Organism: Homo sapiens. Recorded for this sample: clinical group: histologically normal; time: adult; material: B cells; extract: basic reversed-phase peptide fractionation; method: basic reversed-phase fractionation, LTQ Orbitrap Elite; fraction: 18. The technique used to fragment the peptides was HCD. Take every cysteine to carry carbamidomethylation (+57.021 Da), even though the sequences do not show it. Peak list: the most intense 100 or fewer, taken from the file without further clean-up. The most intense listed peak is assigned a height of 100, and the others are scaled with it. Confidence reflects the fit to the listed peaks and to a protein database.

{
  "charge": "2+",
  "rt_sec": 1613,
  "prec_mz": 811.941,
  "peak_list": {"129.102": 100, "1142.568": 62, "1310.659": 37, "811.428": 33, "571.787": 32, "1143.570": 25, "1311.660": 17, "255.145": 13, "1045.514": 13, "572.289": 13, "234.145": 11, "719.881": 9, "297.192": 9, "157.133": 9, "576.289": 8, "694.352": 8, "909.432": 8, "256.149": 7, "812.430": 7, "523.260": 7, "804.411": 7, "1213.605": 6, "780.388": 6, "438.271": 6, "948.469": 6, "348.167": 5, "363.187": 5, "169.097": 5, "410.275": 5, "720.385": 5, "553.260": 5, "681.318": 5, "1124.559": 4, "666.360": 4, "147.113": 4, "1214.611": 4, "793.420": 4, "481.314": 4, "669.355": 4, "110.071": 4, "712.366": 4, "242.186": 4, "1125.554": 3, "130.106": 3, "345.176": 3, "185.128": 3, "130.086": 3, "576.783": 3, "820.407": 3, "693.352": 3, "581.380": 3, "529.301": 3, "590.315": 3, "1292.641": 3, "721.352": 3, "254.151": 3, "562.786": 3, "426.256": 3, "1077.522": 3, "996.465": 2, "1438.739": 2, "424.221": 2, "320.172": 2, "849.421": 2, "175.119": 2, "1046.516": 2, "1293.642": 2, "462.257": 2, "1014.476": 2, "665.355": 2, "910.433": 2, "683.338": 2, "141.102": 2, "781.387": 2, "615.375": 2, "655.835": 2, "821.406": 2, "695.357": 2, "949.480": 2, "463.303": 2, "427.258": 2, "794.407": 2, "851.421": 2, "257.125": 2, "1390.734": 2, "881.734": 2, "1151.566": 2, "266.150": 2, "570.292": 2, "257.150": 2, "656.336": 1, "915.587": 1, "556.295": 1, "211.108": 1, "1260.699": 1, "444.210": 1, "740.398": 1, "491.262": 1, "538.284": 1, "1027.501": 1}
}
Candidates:
#1 AIKPAPPQTEQVESK (99%)
Modifications: none
Calculated mass: 1621.8675 Da
Matched intensity: 70%
Bonds covered: 12 of 14
Assignments: y1-H2O at 129.10 | y1-NH3 at 130.09 | y1-H2O isotope at 130.11 | int. PA-CO at 141.10 | y1 at 147.11 | a2 at 157.13 | int. PA at 169.10 | b2 at 185.13 | y2 at 234.15 | int. IK at 242.19 | int. PAP at 266.15 | int. KPA at 297.19 | y3-H2O at 345.18 | y3 at 363.19 | b4 at 410.28 | int. PPQT at 424.22 | int. QVES at 444.21 | y4 at 462.26 | b5-H2O at 463.30 | b5 at 481.31 | int. PAPPQ at 491.26 | y9++ at 523.26 | int. PPQTE at 553.26 | y10-H2O++ at 562.79 | y10++ at 571.79 | y10++ isotope at 572.29 | y5 at 590.32 | y12++ at 655.84 | y12++ isotope at 656.34 | int. PPQTEQ at 681.32 | int. PQTEQV at 683.34 | y13++ at 719.88 | y13++ isotope at 720.39 | y7 at 820.41 | y7 isotope at 821.41 | y8 at 948.47 | y8 isotope at 949.48 | y9-H2O at 1027.50 | y9 at 1045.51 | y9 isotope at 1046.52 | y10-H2O at 1124.56 | y10-H2O isotope at 1125.55 | y10 at 1142.57 | y10 isotope at 1143.57 | y11 at 1213.61 | y11 isotope at 1214.61 | b12 at 1260.70 | y12-H2O at 1292.64 | y12-H2O isotope at 1293.64 | y12 at 1310.66 | y12 isotope at 1311.66